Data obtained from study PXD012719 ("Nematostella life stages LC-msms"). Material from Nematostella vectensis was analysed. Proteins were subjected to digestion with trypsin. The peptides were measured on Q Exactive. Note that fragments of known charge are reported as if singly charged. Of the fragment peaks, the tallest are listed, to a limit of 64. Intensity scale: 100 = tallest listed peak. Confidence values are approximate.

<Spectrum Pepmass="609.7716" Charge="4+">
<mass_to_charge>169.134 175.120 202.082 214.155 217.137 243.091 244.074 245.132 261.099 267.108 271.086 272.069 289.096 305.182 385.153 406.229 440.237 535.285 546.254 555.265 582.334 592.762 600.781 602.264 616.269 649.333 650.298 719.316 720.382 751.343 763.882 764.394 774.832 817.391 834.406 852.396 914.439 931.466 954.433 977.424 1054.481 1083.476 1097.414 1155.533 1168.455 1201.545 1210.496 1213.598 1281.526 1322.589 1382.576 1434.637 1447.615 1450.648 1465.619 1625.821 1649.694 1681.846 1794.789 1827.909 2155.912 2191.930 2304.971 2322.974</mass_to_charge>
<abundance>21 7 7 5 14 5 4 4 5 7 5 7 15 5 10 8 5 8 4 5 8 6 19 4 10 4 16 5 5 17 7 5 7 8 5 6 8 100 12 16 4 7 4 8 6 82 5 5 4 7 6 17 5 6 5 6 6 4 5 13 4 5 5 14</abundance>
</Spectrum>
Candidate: LMEMHGEASSHATTTTTDETGTK
Assignment confidence: high, 99%
Chemical formula: C97H158N28O41S2; Cleavages seen: 12 of 22; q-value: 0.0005; Protein match: Small ribosomal subunit protein eS1 (v1g242621, A7S3J7); Taxon: Nematostella vectensis; Precursor neutral mass: 2435.057 Da
Peaks accounted for: y7+ = 751.343; y6+ = 650.298; a2+ = 217.137; y22+ = 2322.974; y11+ = 1155.533; y4+ = 406.229; y14+ = 1450.648; y8+ = 852.396; b13+ = 1382.576; y21+ = 2191.930; y18+ = 1794.789; y22-H2O+ = 2304.971; b14-H2O+ = 1465.619; y3+ = 305.182; b11+ = 1210.496; y10+ = 1054.481; b12+ = 1281.526; b2+ = 245.132